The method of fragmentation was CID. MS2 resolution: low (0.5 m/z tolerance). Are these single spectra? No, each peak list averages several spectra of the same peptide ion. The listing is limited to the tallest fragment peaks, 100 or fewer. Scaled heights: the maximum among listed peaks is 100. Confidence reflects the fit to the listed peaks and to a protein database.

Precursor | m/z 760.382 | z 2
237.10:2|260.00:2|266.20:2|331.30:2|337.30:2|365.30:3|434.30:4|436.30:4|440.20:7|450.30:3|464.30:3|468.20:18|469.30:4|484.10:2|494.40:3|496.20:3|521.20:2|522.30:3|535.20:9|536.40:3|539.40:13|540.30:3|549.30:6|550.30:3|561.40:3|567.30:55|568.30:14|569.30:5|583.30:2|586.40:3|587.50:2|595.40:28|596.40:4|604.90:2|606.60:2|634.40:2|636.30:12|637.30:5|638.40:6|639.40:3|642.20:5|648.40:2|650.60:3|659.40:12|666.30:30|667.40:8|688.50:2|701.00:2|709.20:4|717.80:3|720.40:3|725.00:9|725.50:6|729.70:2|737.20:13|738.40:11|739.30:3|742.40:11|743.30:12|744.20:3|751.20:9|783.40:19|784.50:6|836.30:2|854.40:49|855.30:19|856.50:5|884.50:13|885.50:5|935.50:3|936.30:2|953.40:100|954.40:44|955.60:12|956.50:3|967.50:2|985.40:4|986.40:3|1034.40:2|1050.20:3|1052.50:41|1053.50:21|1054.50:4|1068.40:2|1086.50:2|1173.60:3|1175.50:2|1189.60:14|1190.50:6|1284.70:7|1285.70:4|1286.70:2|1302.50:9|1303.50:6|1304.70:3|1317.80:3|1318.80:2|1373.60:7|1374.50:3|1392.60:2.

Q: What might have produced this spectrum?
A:
1. AMGAHVVAFTTSEAK [near certain]

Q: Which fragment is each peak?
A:
mz,ion
260.00,b3
434.30,y4
440.20,a5
450.30,b5-H2O
468.20,b5
469.30,b5 isotope
535.20,y5
539.40,a6
549.30,b6-H2O
567.30,b6
568.30,b6 isotope
595.40,y11^2+
636.30,y6
637.30,y6 isotope
648.40,b7-H2O
659.40,y13^2+
666.30,b7
667.40,b7 isotope
725.00,y14^2+
751.20,parent-H2O^2+
783.40,y7
784.50,y7 isotope
836.30,y8-H2O
854.40,y8
855.30,y8 isotope
884.50,b9
885.50,b9 isotope
935.50,y9-H2O
953.40,y9
954.40,y9 isotope
967.50,b10-H2O
985.40,b10
1052.50,y10
1053.50,y10 isotope
1086.50,b11
1173.60,b12
1189.60,y11
1190.50,y11 isotope
1302.50,b13
1303.50,b13 isotope
1317.80,y13
1318.80,y13 isotope
1373.60,b14
1374.50,b14 isotope

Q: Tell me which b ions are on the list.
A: b3, b5, b6, b7, b9, b10, b11, b12, b13 and b14.

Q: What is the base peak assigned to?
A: The m/z 953.40 peak is y9, meaning the last 9 residues (VAFTTSEAK), charge 1+.